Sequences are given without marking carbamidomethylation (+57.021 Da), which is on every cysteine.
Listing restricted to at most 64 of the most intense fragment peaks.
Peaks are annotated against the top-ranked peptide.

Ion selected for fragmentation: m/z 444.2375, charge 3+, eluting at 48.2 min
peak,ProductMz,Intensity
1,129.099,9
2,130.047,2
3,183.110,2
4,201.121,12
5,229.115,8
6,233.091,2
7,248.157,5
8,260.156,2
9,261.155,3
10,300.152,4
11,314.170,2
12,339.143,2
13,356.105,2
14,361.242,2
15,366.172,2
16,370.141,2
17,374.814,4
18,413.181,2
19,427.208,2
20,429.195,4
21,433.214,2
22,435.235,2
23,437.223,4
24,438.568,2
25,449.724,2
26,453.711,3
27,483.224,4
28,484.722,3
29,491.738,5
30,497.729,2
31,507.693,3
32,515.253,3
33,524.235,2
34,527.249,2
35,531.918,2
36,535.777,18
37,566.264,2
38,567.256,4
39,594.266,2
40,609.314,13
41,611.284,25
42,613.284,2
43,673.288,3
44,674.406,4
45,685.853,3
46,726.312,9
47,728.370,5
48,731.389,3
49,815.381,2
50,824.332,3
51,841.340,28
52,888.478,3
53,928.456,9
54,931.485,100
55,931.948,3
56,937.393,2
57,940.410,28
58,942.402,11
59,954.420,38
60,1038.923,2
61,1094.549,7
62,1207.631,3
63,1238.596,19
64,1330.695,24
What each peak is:
  535.78 y10^2+
  609.31 y11^2+ +F
  261.16 b2 +IF
  201.12 y2-NH3
  438.57 precursor-NH3^3+
  1330.70 precursor
Candidates, best first:
#1 IFSEIDHSIAAK, probability 60%

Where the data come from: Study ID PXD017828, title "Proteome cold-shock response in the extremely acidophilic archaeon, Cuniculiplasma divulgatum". The specimen is from Cuniculiplasma divulgatum. Experimental condition: strain: S5 (JCM 30642T); material: cells; medium: modified DSMZ medium 88. Protease used: trypsin.